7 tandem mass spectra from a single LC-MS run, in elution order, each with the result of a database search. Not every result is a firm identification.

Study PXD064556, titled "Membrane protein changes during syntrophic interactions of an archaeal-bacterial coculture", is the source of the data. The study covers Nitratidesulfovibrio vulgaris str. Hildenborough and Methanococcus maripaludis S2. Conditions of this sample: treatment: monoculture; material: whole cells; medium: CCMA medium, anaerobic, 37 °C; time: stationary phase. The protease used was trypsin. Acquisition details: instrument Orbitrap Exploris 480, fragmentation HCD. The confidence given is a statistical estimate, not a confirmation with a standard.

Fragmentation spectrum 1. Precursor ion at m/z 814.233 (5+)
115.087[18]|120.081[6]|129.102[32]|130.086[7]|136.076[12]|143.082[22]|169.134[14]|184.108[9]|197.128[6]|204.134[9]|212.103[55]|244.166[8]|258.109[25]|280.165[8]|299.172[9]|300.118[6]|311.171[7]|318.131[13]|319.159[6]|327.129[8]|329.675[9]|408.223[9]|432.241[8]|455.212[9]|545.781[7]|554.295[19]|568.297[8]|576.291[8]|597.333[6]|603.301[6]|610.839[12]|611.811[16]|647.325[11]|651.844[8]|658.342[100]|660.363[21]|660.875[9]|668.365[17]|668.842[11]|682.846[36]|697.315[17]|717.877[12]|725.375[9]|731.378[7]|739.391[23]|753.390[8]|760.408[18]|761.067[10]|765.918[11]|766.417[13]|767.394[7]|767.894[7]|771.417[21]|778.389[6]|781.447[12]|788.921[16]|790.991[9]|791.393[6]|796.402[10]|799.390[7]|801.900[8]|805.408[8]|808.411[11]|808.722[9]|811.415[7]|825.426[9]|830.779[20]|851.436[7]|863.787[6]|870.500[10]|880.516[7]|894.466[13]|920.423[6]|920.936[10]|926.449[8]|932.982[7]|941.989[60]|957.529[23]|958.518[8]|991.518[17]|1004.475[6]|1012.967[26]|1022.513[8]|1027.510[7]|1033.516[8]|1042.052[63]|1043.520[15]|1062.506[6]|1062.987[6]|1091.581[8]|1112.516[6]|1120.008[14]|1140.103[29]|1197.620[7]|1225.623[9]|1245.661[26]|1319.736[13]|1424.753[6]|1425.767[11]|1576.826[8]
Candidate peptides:
1. AADPNDIKTGPVNAIVPNPVTVPSHHGPDVVSVIPELDGK as its M+1 isotope: fairly high
Taxon: Methanococcus maripaludis
Ion assignments: [(204.13, "y2"), (319.16, "y3"), (432.24, "y4"), (658.34, "y6"), (329.68, "y6(2+)"), (771.42, "y7"), (870.50, "y8"), (957.53, "y9"), (1424.75, "y14"), (941.99, "y18(2+)"), (991.52, "y19(2+)"), (1042.05, "y20(2+)"), (1091.58, "y21(2+)"), (1140.10, "y22(2+)"), (760.41, "y22(3+)"), (1245.66, "y24(2+)"), (830.78, "y24(3+)"), (863.79, "y25(3+)"), (143.08, "b2"), (258.11, "b3"), (697.32, "b7"), (825.43, "b8"), (926.45, "b9"), (647.33, "b13(2+)"), (682.85, "b14(2+)"), (739.39, "b15(2+)"), (1576.83, "b16"), (788.92, "b16(2+)"), (894.47, "b18(2+)"), (129.10, "y1-H2O"), (130.09, "y1-NH3"), (932.98, "y18-H2O(2+)"), (1033.52, "y20-NH3(2+)"), (455.21, "b9-NH3(2+)"), (1062.51, "b11-H2O"), (115.09, "a2"), (169.13, "internal-PV-CO"), (184.11, "internal-PN-CO"), (197.13, "internal-PV"), (212.10, "internal-PN"), (299.17, "internal-NAI"), (311.17, "internal-PVN"), (327.13, "internal-DPN"), (408.22, "internal-VPNP"), (1425.77, "y14 13C")]

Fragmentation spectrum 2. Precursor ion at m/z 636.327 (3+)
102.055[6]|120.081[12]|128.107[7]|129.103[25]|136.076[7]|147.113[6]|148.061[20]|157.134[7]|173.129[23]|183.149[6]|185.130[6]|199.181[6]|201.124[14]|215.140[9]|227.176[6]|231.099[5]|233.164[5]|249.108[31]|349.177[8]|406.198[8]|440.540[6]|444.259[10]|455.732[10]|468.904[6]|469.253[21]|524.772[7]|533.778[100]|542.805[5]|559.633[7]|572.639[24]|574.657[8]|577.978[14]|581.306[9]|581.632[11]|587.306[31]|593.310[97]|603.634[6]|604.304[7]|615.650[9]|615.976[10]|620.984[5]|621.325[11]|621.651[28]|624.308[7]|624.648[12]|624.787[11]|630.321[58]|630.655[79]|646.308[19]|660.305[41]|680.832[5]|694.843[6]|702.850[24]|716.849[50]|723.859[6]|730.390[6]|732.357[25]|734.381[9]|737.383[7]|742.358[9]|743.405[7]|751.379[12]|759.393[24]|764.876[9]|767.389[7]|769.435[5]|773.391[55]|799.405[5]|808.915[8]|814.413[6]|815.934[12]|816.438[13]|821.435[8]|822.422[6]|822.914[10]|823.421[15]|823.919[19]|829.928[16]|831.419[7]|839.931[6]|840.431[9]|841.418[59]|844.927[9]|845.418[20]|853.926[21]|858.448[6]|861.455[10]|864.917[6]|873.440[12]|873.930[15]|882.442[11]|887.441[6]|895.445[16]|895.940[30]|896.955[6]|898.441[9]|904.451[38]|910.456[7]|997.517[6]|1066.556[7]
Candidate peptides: unknown

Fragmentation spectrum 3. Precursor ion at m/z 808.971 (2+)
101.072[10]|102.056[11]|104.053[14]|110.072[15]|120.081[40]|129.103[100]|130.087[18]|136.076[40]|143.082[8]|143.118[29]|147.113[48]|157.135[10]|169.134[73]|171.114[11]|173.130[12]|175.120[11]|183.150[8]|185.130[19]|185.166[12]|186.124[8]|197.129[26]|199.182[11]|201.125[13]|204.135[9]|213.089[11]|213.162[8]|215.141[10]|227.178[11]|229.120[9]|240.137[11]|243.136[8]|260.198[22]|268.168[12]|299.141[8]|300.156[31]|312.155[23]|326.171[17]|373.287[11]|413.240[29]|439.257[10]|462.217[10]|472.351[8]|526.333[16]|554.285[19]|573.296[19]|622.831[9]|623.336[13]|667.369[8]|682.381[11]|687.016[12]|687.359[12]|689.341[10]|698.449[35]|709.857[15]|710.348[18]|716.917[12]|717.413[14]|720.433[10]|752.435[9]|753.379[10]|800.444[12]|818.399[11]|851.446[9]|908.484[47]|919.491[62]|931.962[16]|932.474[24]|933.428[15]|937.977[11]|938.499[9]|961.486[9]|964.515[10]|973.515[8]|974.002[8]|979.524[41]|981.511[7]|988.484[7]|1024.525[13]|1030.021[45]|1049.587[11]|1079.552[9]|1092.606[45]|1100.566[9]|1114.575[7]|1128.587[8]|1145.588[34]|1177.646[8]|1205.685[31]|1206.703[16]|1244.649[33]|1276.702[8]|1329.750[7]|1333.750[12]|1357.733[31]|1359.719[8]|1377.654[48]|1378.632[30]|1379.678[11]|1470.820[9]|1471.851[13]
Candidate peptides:
1. LAVGAGVLTDPEVLIK with a sodium ion in place of a proton (+21.982 Da) (unlocalised): low
2. LAVGAGVLTDPEVLLK plus a sodium ion in place of a proton (+21.982 Da), site not determined: low
Ion assignments under the best match: [(147.11, "y1"), (260.20, "y2"), (373.29, "y3"), (472.35, "y4"), (698.45, "y6"), (1049.59, "y9"), (1205.69, "y11"), (1276.70, "y12"), (1333.75, "y13"), (667.37, "y13(2+)"), (716.92, "y14(2+)"), (752.44, "y15(2+)"), (185.13, "b2"), (919.49, "b10"), (1145.59, "b12"), (1244.65, "b13"), (1357.73, "b14"), (1470.82, "b15"), (129.10, "y1-H2O"), (130.09, "y1-NH3"), (157.14, "a2"), (1329.75, "a14"), (800.44, "precursor-NH3(2+)"), (326.17, "internal-PEV"), (439.26, "internal-PEVL"), (102.06, "E immonium"), (717.41, "y14(2+) 13C")]

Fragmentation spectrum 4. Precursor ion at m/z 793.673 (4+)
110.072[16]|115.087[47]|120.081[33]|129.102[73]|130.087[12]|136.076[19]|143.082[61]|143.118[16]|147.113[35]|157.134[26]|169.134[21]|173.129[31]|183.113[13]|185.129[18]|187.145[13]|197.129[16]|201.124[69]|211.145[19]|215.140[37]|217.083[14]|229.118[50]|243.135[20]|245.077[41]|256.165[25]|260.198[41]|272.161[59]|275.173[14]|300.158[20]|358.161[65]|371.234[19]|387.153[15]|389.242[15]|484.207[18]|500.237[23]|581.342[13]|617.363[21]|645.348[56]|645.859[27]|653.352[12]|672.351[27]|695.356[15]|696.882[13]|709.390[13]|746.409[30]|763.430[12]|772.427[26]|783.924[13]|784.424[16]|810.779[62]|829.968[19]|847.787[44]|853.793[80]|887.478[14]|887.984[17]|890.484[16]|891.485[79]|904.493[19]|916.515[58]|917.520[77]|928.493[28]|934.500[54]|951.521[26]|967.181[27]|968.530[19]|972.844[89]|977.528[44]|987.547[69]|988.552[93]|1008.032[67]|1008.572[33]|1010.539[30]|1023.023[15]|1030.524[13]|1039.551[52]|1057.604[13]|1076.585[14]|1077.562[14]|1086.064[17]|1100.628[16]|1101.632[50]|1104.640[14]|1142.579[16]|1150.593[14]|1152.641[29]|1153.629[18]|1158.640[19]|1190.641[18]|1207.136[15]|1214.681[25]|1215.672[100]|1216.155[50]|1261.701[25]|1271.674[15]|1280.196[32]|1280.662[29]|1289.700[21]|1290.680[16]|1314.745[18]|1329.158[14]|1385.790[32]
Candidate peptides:
1. AALDELENN(deam)SVLKDALGKHIFENFIEIK: medium
2. AALDELEN(deam)NSVLKDALGKHIFENFIEIK: very low
Taxon: Methanococcus maripaludis
Ion assignments under the best match: [(147.11, "y1"), (260.20, "y2"), (389.24, "y3"), (763.43, "y6"), (1039.55, "y8"), (1152.64, "y9"), (1289.70, "y10"), (645.35, "y10(2+)"), (709.39, "y11(2+)"), (829.97, "y14(2+)"), (887.48, "y15(2+)"), (951.52, "y16(2+)"), (1057.60, "y18(2+)"), (1158.64, "y20(2+)"), (1215.67, "y21(2+)"), (810.78, "y21(3+)"), (1280.20, "y22(2+)"), (853.79, "y22(3+)"), (891.49, "y23(3+)"), (934.50, "y24(3+)"), (972.84, "y25(3+)"), (143.08, "b2"), (256.17, "b3"), (500.24, "b5"), (1010.54, "b19(2+)"), (928.49, "b25(3+)"), (129.10, "y1-H2O"), (130.09, "y1-NH3"), (371.23, "y3-H2O"), (746.41, "y6-NH3"), (1271.67, "y10-H2O"), (1207.14, "y21-NH3(2+)"), (115.09, "a2"), (300.16, "internal-ALD"), (358.16, "internal-LDE"), (110.07, "H immonium"), (120.08, "F immonium"), (887.98, "y15(2+) 13C")]

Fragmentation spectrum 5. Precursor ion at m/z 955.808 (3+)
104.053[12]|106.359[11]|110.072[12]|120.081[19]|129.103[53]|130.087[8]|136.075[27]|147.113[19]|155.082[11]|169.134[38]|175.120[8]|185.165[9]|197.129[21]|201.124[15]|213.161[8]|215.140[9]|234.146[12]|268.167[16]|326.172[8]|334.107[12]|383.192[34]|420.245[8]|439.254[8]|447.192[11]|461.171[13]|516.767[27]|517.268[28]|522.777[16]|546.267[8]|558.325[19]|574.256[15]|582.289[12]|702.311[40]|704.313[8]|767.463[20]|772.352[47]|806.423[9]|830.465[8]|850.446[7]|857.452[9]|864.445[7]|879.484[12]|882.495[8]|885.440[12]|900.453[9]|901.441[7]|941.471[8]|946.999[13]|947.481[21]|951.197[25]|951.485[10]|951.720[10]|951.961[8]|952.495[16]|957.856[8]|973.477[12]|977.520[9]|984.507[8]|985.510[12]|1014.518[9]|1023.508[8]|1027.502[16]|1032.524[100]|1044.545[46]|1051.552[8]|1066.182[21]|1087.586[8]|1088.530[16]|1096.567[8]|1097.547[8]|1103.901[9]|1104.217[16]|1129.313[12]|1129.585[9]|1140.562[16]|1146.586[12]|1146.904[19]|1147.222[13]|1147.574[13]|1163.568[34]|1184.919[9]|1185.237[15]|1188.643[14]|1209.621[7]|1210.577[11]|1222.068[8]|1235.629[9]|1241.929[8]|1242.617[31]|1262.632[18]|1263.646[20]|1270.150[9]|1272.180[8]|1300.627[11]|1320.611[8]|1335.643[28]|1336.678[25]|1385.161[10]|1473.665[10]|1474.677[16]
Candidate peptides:
1. MAEELQPDLISM(ox)DIVMPETDGITATK as its M+1 isotope: medium
2. MAEELKPDLISM(ox)DIVMPETDGITATK as its M+1 isotope: very low
Ion assignments under the best match: [(147.11, "y1"), (420.25, "y4"), (806.42, "y8"), (1032.52, "y10"), (516.77, "y10(2+)"), (1163.57, "y11"), (582.29, "y11(2+)"), (1262.63, "y12"), (461.17, "b4"), (574.26, "b5"), (702.31, "b6"), (1140.56, "b10"), (129.10, "y1-H2O"), (130.09, "y1-NH3"), (1014.52, "y10-H2O"), (1210.58, "b11-NH3"), (326.17, "internal-PDL"), (439.25, "internal-PDLI"), (104.05, "M immonium"), (517.27, "y10(2+) 13C"), (1263.65, "y12 13C")]

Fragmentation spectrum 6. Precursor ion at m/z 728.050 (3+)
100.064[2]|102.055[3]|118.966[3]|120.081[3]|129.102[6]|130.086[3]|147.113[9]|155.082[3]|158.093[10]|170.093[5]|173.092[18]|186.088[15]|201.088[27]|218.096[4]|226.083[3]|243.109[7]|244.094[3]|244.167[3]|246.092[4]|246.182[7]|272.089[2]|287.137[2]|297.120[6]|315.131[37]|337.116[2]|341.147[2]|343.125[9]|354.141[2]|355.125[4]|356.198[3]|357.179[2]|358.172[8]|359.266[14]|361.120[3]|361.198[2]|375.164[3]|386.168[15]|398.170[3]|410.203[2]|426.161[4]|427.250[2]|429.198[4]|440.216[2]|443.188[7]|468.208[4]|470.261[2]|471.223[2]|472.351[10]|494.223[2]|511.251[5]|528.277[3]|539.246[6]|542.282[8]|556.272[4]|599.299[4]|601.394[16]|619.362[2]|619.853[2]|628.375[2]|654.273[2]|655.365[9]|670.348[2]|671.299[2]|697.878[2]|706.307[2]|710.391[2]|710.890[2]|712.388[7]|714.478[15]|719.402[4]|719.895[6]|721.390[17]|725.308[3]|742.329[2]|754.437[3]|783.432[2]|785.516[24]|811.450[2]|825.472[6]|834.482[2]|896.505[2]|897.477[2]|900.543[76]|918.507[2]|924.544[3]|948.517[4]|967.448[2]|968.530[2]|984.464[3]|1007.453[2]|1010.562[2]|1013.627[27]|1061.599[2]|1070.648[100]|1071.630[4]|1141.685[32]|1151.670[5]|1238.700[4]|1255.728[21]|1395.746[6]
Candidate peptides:
1. NMDIFEKELLNIPNYISK as its M+1 isotope: fairly high
Taxon: Methanococcus maripaludis
Ion assignments: [(147.11, "y1"), (721.39, "y6"), (361.20, "y6(2+)"), (834.48, "y7"), (948.52, "y8"), (1061.60, "y9"), (968.53, "y16(2+)"), (246.09, "b2"), (361.12, "b3"), (1007.45, "b8"), (129.10, "y1-H2O"), (130.09, "y1-NH3"), (218.10, "a2"), (102.06, "E immonium"), (120.08, "F immonium")]

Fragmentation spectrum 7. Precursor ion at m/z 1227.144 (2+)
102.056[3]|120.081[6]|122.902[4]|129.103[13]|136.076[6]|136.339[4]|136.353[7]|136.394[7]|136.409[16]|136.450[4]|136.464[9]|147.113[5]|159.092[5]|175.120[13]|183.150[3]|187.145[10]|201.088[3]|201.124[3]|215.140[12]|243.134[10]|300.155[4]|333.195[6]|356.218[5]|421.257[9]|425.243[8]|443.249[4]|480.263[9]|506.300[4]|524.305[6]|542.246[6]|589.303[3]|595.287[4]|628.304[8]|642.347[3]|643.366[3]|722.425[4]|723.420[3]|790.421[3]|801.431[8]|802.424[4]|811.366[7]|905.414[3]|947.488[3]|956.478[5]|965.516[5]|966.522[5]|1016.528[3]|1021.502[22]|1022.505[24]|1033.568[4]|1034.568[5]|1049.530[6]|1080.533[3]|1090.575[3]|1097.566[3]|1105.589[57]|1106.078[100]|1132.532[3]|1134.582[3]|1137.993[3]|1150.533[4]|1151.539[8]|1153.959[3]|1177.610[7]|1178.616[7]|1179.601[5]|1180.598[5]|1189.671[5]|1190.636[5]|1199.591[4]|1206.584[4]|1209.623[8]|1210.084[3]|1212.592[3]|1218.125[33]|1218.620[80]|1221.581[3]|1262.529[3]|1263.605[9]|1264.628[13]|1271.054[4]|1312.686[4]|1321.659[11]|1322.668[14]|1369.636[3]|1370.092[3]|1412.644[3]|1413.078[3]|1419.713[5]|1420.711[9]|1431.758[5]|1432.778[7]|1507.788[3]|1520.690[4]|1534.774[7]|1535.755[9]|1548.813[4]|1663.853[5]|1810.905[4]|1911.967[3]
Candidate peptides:
1. EILSVTFKDGVLEPLSEDFWK as its M+1 isotope: high
Taxon: Methanococcus maripaludis
Ion assignments: [(147.11, "y1"), (333.20, "y2"), (480.26, "y3"), (595.29, "y4"), (811.37, "y6"), (1021.50, "y8"), (1150.53, "y9"), (1263.61, "y10"), (1419.71, "y12"), (1105.59, "y19(2+)"), (243.13, "b2"), (356.22, "b3"), (443.25, "b4"), (643.37, "b6"), (790.42, "b7"), (1033.57, "b9"), (1090.58, "b10"), (1431.76, "b13"), (129.10, "y1-H2O"), (1132.53, "y9-H2O"), (425.24, "b4-H2O"), (524.31, "b5-H2O"), (1016.53, "b9-NH3"), (102.06, "a1"), (215.14, "a2"), (1218.13, "precursor-NH3(2+)"), (542.25, "internal-PLSED"), (120.08, "F immonium"), (159.09, "W immonium"), (1022.51, "y8 13C"), (1034.57, "b9 13C"), (1151.54, "y9 13C"), (1218.62, "precursor-NH3(2+) 13C"), (1420.71, "y12 13C")]